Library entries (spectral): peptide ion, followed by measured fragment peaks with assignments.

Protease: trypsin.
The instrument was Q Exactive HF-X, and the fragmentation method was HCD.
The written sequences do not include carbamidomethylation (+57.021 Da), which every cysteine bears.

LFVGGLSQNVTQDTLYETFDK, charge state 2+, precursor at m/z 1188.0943
181.098|12
200.262|12
215.751|44
215.775|100
226.118|34
228.133|16 int. GGL
233.164|22 a2
258.434|14
261.159|51 b2
262.139|17 y2
327.203|18 int. VGGL
332.160|18
363.197|17
372.397|18
375.207|16
409.208|16 y3
474.268|30 b5
488.287|16
510.255|39 y4
542.759|16
590.792|25
639.301|31 y5
719.593|14
802.356|51 y6
915.445|16 y7
916.468|16
1016.489|34 y8
1131.512|27 y9
1156.035|33
1162.612|14
1180.565|34
1360.632|84 y11
1361.613|41
1459.687|32 y12
1573.720|44 y13
1788.850|62 y15
2015.939|24 y18
Match confidence: 99%

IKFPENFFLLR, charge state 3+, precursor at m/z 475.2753
98.654|2
99.064|2
102.055|3 Imm-E
103.055|4
114.092|2
115.087|2
120.081|100 Imm-F
129.102|41
129.113|3 Imm-R
130.086|2
136.076|2
147.113|3
158.092|4 y1-NH3
173.129|3
175.119|22 y1
185.164|2
199.108|5 int. PE-CO
199.181|4 int. LL-CO
201.124|2
202.108|2
227.103|5 int. PE
227.176|4 int. LL
231.150|3
233.165|5 int. FL-CO
242.187|7 b2
244.129|2
245.129|3 int. FP
261.161|5 int. FL
262.119|2 int. NF
267.150|3 int. FF-CO
271.177|4 y2-NH3
288.203|19 y2
295.143|2 int. FF
304.168|3
304.994|3
341.145|9 int. PEN
374.171|4 int. FPE
384.261|3 y3-NH3
389.254|4 b3
401.226|3
401.286|52 y3
471.183|2
488.215|6 int. FPEN
489.757|4
491.297|2
493.014|3
502.266|2 int. KFPE
509.771|5 y8-NH3^2+
518.283|10 y8^2+
530.257|2
548.356|49 y4
590.259|2
591.826|2 y9^2+
615.349|4 b5
627.279|3
644.311|3
684.369|2
695.425|13 y5
712.368|4 b6-NH3
729.396|3 b6
809.461|9 y6
938.499|4 y7
949.475|2
1035.567|10 y8
Match confidence: 99%

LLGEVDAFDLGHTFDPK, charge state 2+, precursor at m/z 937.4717
129.102|22 y1-H2O
130.086|6 y1-NH3
136.075|17
147.112|17 y1
159.076|6 int. GE-CO
159.091|9
172.059|5
175.118|12
187.071|10 int. GE
197.128|6
199.180|61 a2
201.122|8
209.128|5
213.160|6
215.139|7
226.154|18 y2-H2O
227.175|36 b2
229.119|7
243.133|5
244.138|9
244.165|100 y2
284.196|12 b3
286.140|12 int. GEV
300.154|18 int. LGE
304.981|11
385.247|10
399.224|10
401.162|7 int. GEVD
402.114|4
413.236|14 b4
448.147|5
501.209|7 int. HTFD
558.230|6
607.304|7 y5
659.333|8
659.842|15
671.313|10
744.353|7 y6
801.376|16 y7
802.389|7
836.408|7
894.392|11
914.468|15 y8
929.461|6
933.399|11
960.468|6 b9
994.463|6
1004.438|12
1029.487|16 y9
1119.471|19
1176.544|13 y10
1177.562|12
1218.524|15
1220.598|7
1247.593|15 y11
1317.653|8
1362.618|21 y12
1404.585|16
1461.668|9 y13
1630.774|26 b15
1647.737|7 y15
1648.728|10 y15 isotope
Match confidence: 99%